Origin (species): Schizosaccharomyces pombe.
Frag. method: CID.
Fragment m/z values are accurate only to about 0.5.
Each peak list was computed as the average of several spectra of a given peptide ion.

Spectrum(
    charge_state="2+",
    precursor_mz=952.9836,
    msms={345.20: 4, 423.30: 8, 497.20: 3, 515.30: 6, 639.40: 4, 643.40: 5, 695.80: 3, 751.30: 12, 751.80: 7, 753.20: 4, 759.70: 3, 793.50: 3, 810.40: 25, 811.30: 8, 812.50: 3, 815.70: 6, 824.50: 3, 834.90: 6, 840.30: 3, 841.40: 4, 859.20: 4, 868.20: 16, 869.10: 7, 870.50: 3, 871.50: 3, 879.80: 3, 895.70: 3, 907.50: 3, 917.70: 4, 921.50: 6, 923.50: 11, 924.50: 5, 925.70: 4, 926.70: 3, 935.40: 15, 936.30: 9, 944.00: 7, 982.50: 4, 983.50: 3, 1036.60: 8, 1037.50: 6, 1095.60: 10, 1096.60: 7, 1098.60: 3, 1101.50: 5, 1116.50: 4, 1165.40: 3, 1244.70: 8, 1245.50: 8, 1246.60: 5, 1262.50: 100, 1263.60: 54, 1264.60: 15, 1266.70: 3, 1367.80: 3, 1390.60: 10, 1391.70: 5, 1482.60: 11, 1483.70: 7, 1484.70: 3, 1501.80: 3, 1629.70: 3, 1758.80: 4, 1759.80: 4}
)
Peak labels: 1262.50 y11; 1263.60 y11 13C; 810.40 y7; 868.20 y15++; 751.30 y13-H2O++ or y13-NH3++; 1482.60 b14; 923.50 y8; 1095.60 b10; 1390.60 y12; 1036.60 y9; 1245.50 y11-NH3; 1244.70 y11-H2O; 423.30 y3; 811.30 y7 13C; 944.00 precursor-H2O++; 1483.70 b14 13C; 1096.60 b10 13C; 1037.50 y9 13C; 515.30 b5; 1391.70 y12 13C; 924.50 y8 13C; 643.40 b6; 1246.60 y11-NH3 13C; 917.70 y16++; 753.20 y6; 639.40 y5; 1759.80 b16 13C; 982.50 b9; 1758.80 b16; 1501.80 y13-NH3; 1266.70 b12; 1367.80 b13; 497.20 b5-H2O; 983.50 b9 13C; 793.50 y7-NH3; 824.50 y14++
Leading candidate: AVSEQKPELLGNTDFEK (confidence 99%)
Modified residues: none; Monoisotopic mass: 1903.9527 Da; Source protein: tRNA-aminoacylation cofactor arc1 (SPAC30C2.04, Q9P6K7); Residues: 89-105; Taxon: Schizosaccharomyces pombe